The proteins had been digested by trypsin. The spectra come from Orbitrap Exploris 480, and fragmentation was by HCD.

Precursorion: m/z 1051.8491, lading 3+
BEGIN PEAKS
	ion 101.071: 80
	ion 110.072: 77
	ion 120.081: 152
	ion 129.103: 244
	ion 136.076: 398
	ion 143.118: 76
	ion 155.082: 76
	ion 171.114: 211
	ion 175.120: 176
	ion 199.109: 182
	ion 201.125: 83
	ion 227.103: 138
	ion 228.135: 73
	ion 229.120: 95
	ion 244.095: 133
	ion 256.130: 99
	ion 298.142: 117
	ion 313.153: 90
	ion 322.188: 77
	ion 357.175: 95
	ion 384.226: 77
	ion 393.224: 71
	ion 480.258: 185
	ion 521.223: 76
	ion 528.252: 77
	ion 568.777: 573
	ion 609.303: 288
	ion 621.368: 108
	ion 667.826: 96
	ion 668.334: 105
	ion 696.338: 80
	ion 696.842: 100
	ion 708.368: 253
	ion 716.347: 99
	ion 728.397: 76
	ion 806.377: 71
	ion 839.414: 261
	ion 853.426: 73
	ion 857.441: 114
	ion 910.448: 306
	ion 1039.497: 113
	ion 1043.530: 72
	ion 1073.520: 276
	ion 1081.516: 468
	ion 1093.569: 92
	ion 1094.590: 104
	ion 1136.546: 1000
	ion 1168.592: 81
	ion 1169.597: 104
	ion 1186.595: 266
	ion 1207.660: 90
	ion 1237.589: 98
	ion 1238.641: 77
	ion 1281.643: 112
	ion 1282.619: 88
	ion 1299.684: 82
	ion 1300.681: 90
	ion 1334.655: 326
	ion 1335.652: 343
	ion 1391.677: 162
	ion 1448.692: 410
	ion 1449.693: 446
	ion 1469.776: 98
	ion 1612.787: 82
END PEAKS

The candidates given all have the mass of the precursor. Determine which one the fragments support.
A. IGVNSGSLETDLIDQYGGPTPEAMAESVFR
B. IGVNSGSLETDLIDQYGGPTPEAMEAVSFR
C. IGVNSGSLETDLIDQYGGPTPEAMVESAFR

(C)

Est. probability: 0.99
Identified fragments: 101.071 immonium Q; 120.081 immonium F; 136.076 immonium Y; 143.118 a2; 155.082 internal GP; 171.114 b2; 175.120 y1; 199.109 internal PT; 201.125 internal SL; 227.103 internal PE; 229.120 internal DL; 244.095 internal DQ; 256.130 internal GPT; 298.142 internal PEA; 313.153 internal GGPT; 322.188 y2; 357.175 internal IDQ; 384.226 b4; 393.224 y3; 480.258 y4; 528.252 internal PEAMV; 568.777 y10 2+; 609.303 y5; 667.826 y12 2+; 696.338 y13 2+; 696.842 y13 2+ isotope; 708.368 y6; 728.397 b8; 806.377 y15 2+; 839.414 y7; 857.441 b9; 910.448 y8; 1039.497 y9; 1073.520 b11; 1136.546 y10; 1168.592 b12-H2O; 1169.597 b12-H2O isotope; 1186.595 b12; 1237.589 y11; 1299.684 b13; 1300.681 b13 isotope; 1334.655 y12; 1335.652 y12 isotope; 1391.677 y13; 1448.692 y14; 1449.693 y14 isotope